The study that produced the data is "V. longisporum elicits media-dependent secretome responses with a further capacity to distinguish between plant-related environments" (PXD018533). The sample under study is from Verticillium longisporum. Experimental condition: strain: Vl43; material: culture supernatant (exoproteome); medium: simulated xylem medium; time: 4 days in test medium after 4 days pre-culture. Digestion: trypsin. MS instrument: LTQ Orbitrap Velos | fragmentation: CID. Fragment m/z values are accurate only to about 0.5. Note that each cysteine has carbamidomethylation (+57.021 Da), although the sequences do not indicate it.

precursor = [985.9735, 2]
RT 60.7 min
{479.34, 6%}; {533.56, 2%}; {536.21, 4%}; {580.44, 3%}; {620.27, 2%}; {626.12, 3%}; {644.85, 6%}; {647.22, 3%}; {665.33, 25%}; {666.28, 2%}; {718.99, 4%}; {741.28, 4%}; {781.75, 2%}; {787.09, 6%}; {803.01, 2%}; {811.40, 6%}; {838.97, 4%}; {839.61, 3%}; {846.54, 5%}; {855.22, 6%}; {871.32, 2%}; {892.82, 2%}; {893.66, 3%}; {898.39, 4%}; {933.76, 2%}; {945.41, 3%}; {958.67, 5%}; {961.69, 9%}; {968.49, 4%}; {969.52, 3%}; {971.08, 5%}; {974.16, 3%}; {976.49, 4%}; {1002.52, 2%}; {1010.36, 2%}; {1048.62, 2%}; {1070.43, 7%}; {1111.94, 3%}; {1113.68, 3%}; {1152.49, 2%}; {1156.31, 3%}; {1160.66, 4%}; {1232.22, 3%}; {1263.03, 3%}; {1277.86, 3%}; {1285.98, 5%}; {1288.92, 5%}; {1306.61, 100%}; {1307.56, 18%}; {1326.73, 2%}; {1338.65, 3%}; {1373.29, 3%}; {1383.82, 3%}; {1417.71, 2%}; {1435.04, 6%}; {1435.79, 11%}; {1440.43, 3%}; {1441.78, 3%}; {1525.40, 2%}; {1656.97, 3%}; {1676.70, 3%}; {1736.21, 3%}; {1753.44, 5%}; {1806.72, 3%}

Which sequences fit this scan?
ADYWEPTFDDSISLLAK
Confidence in the match: 0.99

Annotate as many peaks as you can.
b(4) 536.21
b(5)-H2O 647.22
b(5) 665.33
b(5) isotope 666.28
y(8) 846.54
y(9) 961.69
b(8) 1010.36
y(12) 1306.61
y(12) isotope 1307.56
y(13)-H2O 1417.71
y(13) 1435.79
b(16)-H2O 1806.72

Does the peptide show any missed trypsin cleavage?
The peptide contains none.

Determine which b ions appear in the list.
b4, b5 and b8.